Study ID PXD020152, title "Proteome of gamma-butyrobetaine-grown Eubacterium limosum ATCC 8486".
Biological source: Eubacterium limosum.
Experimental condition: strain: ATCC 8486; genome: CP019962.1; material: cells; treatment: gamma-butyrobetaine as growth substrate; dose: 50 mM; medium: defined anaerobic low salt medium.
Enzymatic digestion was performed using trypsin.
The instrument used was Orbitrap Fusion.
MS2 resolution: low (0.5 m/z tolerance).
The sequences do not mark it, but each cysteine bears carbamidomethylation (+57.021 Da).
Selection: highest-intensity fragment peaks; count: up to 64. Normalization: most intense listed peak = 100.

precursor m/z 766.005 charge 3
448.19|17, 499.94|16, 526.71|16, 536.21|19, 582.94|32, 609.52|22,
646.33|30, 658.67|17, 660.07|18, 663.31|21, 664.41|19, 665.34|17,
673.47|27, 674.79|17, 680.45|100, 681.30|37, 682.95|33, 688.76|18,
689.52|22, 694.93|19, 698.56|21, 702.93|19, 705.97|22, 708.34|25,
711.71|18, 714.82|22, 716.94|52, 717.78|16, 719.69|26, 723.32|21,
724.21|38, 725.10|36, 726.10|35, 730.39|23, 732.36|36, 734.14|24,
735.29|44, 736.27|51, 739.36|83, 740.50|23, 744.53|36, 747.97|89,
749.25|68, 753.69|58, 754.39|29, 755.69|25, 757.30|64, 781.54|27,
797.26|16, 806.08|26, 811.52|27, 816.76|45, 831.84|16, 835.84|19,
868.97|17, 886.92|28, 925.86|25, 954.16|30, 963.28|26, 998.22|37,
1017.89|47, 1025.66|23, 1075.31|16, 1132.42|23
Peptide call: AGELEGEFADLGGWEAESDASR (confidence 0.90)
Share of listed intensity explained: 19%
Bonds covered: 9 of 21
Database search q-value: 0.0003
Observed mass: 2294.993 Da
Stretches of unproven order: A1-L4, E5-E7, A9-L11, G12-W14, E17-S18, D19-A20, S21-R22
Fragment assignments: y4 at 448.19, y11++ at 582.94, b14++ at 716.94, y14++ at 732.36, y7 at 735.29, b15++ at 781.54, y15++ at 806.08, b16++ at 816.76, y18++ at 963.28, b20++ at 1017.89, b11 at 1132.42